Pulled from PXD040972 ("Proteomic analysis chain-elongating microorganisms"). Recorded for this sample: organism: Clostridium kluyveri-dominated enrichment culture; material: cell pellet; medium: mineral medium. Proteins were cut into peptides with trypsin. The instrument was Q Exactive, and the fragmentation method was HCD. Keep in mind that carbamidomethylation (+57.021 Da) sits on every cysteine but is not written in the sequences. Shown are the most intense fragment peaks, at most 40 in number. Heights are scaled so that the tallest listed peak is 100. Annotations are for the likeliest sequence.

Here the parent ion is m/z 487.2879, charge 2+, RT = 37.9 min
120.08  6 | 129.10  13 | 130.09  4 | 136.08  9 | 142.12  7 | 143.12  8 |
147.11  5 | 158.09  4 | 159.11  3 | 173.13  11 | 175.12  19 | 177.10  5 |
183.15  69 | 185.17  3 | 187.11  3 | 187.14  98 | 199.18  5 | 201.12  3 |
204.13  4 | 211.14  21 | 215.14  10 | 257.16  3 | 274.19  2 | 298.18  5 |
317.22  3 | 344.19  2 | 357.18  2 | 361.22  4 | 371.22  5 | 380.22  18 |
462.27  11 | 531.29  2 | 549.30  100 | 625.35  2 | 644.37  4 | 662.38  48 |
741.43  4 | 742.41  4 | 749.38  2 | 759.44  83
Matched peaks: 158.09 y1-NH3, 159.11 internal SV-CO, 173.13 internal LS-CO, 175.12 y1, 183.15 internal IP-CO, 187.11 internal SV, 187.14 a2, 201.12 internal LS, 211.14 internal IP, 215.14 b2, 257.16 y2-NH3, 274.19 y2, 298.18 internal PLS, 344.19 y3-NH3, 361.22 y3, 371.22 y7-H2O++, 380.22 y7++, 462.27 y4, 531.29 y5-H2O, 549.30 y5, 644.37 y6-H2O, 662.38 y6, 741.43 y7-H2O, 742.41 y7-NH3, 759.44 y7
Sequence: TIPLSTSVR (prob. 99%)
Mods: none | Elemental formula: C42H76N12O14 | Error: +0.9 ppm | Observed mass: 972.561 Da